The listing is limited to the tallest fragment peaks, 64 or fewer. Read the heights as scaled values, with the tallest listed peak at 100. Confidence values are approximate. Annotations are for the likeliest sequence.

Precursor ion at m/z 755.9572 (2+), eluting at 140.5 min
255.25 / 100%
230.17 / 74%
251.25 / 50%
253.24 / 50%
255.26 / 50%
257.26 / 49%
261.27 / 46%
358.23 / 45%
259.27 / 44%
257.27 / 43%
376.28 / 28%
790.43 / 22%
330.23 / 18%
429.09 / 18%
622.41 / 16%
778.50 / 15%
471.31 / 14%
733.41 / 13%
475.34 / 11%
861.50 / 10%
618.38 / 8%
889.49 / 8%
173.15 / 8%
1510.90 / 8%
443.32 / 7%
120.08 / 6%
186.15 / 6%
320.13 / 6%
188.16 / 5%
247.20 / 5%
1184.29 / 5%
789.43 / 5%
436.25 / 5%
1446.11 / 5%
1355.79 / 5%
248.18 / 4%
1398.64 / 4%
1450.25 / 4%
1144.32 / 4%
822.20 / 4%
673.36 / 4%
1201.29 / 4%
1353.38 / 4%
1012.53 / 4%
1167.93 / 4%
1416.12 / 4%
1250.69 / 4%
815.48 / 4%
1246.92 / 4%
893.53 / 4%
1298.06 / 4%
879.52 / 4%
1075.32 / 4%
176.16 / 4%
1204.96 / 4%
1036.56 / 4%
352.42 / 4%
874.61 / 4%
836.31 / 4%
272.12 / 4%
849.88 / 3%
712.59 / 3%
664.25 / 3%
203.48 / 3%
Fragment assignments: 120.08 [imm(F)] | 230.17 [cleaved tag] | 272.12 [internal N[+0.9840]GV] | 320.13 [internal FN[+0.9840]G] | 330.23 [a_1] | 358.23 [b_1] | 376.28 [y_1] | 443.32 [a_2] | 471.31 [b_2] | 475.34 [y_2] | 618.38 [b_3] | 622.41 [y_3] | 733.41 [b_4] | 778.50 [y_5] | 790.43 [b_5] | 889.49 [b_6] | 893.53 [y_6] | 1036.56 [b_7] | 1510.90 [precursor]
Candidates:
#1 [+229.1629]-QIFN[+0.9840]GVFVK[+229.1629] (prob. 99%)
Precursor error: +2.5 ppm
Matched intensity: 33%
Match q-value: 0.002
Source protein: Large ribosomal subunit protein uL30 (A0A3Q2CRE4)
Position in protein: 113-121
Species: Cyprinodon variegatus
Order taken from the database: none

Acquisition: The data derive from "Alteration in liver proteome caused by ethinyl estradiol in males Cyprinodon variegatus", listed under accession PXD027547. The sample under study is from Cyprinodon variegatus. The sample: run type: fraction series; material: liver; sex: male; TMT mix: 5 ethinyl estradiol 100 ng/L pools and 5 solvent control (DMSO) pools; time: 7 days exposure. Digested with trypsin. MS used: LTQ Orbitrap Elite.